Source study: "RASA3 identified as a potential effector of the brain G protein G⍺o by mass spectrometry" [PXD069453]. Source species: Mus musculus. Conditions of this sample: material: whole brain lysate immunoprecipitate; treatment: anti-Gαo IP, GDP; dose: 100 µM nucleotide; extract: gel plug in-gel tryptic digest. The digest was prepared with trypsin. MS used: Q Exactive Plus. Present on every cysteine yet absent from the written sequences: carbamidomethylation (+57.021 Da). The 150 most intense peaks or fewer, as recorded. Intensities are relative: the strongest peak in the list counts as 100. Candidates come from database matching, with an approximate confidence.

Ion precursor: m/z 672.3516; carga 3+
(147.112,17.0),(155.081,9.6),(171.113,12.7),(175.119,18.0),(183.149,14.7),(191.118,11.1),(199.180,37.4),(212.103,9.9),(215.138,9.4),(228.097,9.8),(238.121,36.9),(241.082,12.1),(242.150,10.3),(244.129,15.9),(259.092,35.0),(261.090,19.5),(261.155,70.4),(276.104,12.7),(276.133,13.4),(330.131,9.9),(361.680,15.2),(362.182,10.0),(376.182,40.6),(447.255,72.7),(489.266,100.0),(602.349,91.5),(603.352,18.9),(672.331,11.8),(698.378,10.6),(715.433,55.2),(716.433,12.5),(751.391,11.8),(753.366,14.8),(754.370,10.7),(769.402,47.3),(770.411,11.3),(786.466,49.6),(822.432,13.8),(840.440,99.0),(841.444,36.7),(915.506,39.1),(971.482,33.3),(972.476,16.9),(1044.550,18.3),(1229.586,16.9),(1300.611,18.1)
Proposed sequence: [Acetyl]-KIEDLGAAMEEALILDNK [very likely]
Monoisotopic mass: 2014.0293 Da
Precursor error: +1.8 ppm
Share of listed intensity explained: 75%
Bonds covered: 13 of 17
Protein match: Spectrin alpha chain, non-erythrocytic 1 (Sptan1, P16546)
Species: Mus musculus
Stretches of unproven order: I2-G6
Identified fragments:
mz,ion
489.266,y4
840.440,b8
602.349,y5
261.155,y2
715.433,y6
786.466,y7
769.402,b7
376.182,y3
915.506,y8
841.444,b8 M+1
259.092,EE internal
971.482,b9
261.090,ME internal
603.352,y5 M+1
1044.550,y9
1300.611,b12
147.112,y1
1229.586,b11
972.476,b9 M+1
244.129,y2-NH3
822.432,b8-H2O
171.113,b1
716.433,y6 M+1
241.082,EE-H2O internal
751.391,b7-H2O
770.411,b7 M+1
698.378,b6
242.150,LGA internal
330.131,EEA internal